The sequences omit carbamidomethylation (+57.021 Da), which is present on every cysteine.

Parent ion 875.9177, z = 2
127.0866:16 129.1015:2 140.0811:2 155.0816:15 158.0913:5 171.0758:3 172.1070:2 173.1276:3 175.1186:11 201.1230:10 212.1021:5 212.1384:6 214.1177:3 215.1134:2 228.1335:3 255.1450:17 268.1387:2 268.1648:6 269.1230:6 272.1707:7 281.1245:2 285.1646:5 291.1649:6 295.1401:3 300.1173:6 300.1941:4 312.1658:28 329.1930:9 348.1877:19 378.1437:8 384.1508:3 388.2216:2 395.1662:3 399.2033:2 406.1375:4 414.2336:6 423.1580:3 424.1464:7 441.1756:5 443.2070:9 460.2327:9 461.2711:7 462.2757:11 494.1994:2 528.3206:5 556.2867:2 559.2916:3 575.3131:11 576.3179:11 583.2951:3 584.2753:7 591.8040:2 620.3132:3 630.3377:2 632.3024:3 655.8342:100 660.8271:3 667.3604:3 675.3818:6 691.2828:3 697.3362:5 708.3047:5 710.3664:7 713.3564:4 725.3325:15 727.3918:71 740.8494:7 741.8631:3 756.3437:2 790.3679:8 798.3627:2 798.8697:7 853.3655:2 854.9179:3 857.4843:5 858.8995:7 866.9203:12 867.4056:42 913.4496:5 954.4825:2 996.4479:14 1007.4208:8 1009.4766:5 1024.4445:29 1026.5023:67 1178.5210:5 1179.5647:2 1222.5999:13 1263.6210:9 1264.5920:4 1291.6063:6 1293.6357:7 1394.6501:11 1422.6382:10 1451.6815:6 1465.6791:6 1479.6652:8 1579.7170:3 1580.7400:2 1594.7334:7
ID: GPNGDAGRP[+15.9949]GEPGLMGPR
P(correct): 99%
Monoisotopic mass: 1749.8217 Da; Precursor mass error: -0.5 ppm; Explained intensity: 75%; Bond coverage: 15 of 17; From protein: Collagen alpha-2(I) chain (COL1A2, P08123); Protein positions: 433-450; Organism: Homo sapiens; Neutral mass: 1749.821 Da
Peak annotations:
127.0866 a_2+
155.0816 b_2+
158.0913 y_1-NH3+
171.0758 internal-P[+15.9949]G
175.1186 y_1+
212.1021 internal-PN
255.1450 y_2-NH3+
268.1648 internal-PGL
269.1230 b_3+
272.1707 y_2+
285.1646 internal-AGR
300.1173 internal-P[+15.9949]GE
312.1658 y_3-NH3+
329.1930 y_3+
384.1508 internal-PNGD
399.2033 internal-PGLM
423.1580 b_5-H2O+
424.1464 b_5-NH3+
441.1756 b_5+
443.2070 y_4-NH3+
460.2327 y_4+
494.1994 b_6-H2O+
556.2867 y_5-NH3+
583.2951 y_11-NH3++
591.8040 y_11++
620.3132 y_12++
630.3377 y_6+
655.8342 y_13++
697.3362 a_8+
708.3047 b_8-NH3+
710.3664 y_7-NH3+
713.3564 y_14++
725.3325 b_8+
727.3918 y_7+
741.8631 y_15++
790.3679 y_16-NH3++
798.8697 y_16++
866.9203 precursor-H2O++
867.4056 precursor-NH3++
913.4496 y_9+
996.4479 a_11+
1007.4208 b_11-NH3+
1009.4766 y_10-NH3+
1024.4445 b_11+
1026.5023 y_10+
1178.5210 b_13+
1222.5999 y_12-NH3+
1291.6063 b_14+
1293.6357 y_13-NH3+
1394.6501 a_15+
1422.6382 b_15+
1465.6791 y_15-NH3+
1479.6652 b_16+
1579.7170 y_16-NH3+

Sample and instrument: The biological source of the sample is Homo sapiens. The sample: material: skin, hip. Enzyme used for proteolysis: trypsin. Acquired on LTQ Orbitrap Velos.